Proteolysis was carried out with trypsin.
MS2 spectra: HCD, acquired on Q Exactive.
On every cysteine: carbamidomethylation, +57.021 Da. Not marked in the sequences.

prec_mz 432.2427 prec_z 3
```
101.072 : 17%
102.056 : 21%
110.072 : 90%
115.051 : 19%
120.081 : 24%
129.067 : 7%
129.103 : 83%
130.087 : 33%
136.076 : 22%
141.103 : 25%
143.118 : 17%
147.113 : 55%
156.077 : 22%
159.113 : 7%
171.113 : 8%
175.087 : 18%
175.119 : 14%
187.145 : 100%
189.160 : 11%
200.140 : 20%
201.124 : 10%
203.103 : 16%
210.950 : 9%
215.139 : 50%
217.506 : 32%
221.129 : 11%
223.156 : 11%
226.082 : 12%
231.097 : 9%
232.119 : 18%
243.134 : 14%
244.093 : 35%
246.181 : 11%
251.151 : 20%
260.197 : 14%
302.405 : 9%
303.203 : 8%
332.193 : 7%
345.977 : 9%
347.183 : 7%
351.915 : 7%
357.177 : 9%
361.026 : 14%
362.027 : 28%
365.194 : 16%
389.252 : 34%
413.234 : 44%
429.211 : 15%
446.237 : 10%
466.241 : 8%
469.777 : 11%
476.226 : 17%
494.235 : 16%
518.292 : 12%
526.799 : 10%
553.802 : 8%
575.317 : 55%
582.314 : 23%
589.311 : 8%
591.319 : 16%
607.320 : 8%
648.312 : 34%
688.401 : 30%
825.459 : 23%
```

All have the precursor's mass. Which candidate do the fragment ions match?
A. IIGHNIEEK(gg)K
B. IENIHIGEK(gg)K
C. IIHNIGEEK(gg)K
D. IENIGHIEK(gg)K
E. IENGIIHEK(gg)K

Answer: B
Looking at matched b and y ions, we get 4 for A, 13 for B, 5 for C, 10 for D and 8 for E.

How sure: secure
Peaks accounted for: 102.06 [immonium E]; 110.07 [immonium H]; 129.10 [y1-H2O]; 130.09 [y1-NH3]; 147.11 [y1]; 215.14 [a2]; 243.13 [b2]; 357.18 [b3]; 365.19 [int(NIH)]; 389.25 [y2]; 413.23 [y6 2+]; 429.21 [int(GEK(gg))]; 469.78 [y7 2+]; 494.24 [int(ENIH)]; 518.29 [y3]; 526.80 [y8 2+]; 575.32 [y4]; 582.31 [y9-H2O 2+]; 589.31 [b5-H2O]; 591.32 [y9 2+]; 607.32 [b5]; 688.40 [y5]; 825.46 [y6]